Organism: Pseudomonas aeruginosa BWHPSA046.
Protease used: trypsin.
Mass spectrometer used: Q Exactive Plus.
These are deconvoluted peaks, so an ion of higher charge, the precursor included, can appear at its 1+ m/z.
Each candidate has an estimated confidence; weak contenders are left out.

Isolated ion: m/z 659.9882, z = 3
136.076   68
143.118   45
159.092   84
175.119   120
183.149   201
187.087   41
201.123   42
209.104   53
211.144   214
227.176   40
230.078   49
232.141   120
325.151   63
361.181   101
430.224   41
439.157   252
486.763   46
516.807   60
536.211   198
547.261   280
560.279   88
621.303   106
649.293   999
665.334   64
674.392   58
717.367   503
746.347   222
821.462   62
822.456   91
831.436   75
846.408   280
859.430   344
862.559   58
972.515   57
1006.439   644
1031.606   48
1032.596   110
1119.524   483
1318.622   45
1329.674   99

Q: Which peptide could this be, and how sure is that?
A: HADDPLPILC[Carbamidomethyl]EGIWEGR
P(correct): 99%

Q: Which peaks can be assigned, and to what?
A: 159.09 = immonium W, 175.12 = y1, 183.15 = int PL-CO, 209.10 = b2, 211.14 = int PL, 227.18 = int IL, 232.14 = y2, 325.15 = b6++, 361.18 = y3, 430.22 = b8++, 439.16 = b4, 486.76 = b9++, 536.21 = b5, 547.26 = y4, 621.30 = a6, 649.29 = b6, 665.33 = y11++, 717.37 = y6, 746.35 = b7, 831.44 = a8, 846.41 = y7, 859.43 = b8, 972.52 = b9, 1006.44 = y8, 1119.52 = y9, 1318.62 = b12, 1329.67 = y11

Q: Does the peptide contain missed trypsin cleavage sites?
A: Missed sites: 0.

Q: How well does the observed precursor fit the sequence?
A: theoretical_mz=659.9878; error=+0.7 ppm.